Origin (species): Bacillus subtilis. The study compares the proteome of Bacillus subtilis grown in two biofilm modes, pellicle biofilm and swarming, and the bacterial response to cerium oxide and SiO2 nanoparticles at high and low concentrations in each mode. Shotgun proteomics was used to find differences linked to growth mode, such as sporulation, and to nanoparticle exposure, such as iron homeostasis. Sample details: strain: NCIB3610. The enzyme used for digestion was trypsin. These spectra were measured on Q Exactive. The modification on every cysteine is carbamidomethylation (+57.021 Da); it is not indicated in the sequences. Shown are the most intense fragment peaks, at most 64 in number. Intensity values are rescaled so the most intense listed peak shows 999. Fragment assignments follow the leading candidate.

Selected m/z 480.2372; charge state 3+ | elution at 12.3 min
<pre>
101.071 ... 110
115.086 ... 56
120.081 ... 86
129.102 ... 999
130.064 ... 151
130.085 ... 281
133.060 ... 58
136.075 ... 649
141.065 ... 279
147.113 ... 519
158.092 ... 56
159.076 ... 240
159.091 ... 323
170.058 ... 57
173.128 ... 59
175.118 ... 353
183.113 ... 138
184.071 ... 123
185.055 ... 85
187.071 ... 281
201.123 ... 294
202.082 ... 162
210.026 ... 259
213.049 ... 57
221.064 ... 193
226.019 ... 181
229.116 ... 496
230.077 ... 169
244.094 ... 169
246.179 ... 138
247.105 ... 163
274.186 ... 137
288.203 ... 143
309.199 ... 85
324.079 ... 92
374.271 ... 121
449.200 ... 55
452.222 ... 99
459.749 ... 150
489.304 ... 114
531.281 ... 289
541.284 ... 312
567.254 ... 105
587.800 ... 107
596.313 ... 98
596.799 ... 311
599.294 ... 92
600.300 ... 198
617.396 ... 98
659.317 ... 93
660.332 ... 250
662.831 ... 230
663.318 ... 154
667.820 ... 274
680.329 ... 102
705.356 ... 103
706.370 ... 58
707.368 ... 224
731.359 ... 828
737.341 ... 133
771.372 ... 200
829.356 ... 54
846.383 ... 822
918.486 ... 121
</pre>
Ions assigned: 147.113 = y_1 +K, 246.179 = y_2 +V, 374.271 = y_3 +K, 489.304 = y_4 +D, 617.396 = y_5 +K, 309.199 = y_5^2, 918.486 = y_7 +WD, 459.749 = y_7^2, 541.284 = y_8^2 +Y, 662.831 = y_10^2 +DQ, 230.077 = b_2 +ND, 129.102 = y_1-H2O, 130.085 = y_1-NH3, 596.313 = y_9-H2O^2, 596.799 = y_9-NH3^2, 213.049 = b_2-NH3, 202.082 = a_2, 101.071 = immonium Q, 136.075 = immonium Y, 159.091 = immonium W
Rank 1: NDQYWDKDKVK - firm
Molecular formula: C64H95N17O21; Monoisotopic mass: 1437.6888 Da; Intensity explained: 38%; Bond coverage: 9 of 10; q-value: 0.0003; Protein: Oligopeptide-binding protein OppA (oppA, P24141); Taxon: Bacillus subtilis; Precursor neutral mass: 1437.690 Da; Order taken from the database: W5-D6